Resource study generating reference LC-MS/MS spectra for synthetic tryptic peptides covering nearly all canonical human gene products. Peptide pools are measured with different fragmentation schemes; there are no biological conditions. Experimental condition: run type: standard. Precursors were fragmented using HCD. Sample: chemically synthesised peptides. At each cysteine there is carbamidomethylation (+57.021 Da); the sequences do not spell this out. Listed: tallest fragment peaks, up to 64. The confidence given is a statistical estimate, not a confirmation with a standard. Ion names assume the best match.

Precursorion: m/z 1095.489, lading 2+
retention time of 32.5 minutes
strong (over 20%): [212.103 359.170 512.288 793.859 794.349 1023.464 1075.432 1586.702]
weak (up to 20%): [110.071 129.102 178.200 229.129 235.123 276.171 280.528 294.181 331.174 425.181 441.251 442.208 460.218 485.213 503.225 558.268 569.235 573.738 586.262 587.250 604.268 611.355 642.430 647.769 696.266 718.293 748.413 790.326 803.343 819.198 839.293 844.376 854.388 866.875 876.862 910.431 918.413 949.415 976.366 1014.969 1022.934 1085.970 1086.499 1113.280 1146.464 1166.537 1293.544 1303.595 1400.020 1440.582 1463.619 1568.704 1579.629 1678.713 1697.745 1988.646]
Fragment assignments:
- 110.071: imm H
- 129.102: y1-H2O
- 212.103: int. PN
- 276.171: y2-H2O
- 294.181: y2
- 359.170: int. PNF
- 441.251: y3
- 460.218: int. PNFT
- 485.213: b5-H2O
- 503.225: b5
- 512.288: y4
- 586.262: b6-H2O
- 587.250: b6-NH3
- 604.268: b6
- 611.355: y5
- 748.413: y6
- 790.326: b14²⁺
- 793.859: y13²⁺
- 844.376: y14²⁺
- 1014.969: y17-NH3²⁺
- 1023.464: y17²⁺
- 1086.499: p-H2O²⁺
- 1166.537: y9
- 1303.595: y10
- 1568.704: y13-H2O
- 1579.629: b14
- 1586.702: y13
- 1678.713: b15
Likeliest peptide: GSPNFTPGEHCEEHVAFFK, very strong
Formula: C98H136N26O30S | Matched intensity: 61% | Cleavages seen: 10 of 18 | Neutral mass: 2188.963 Da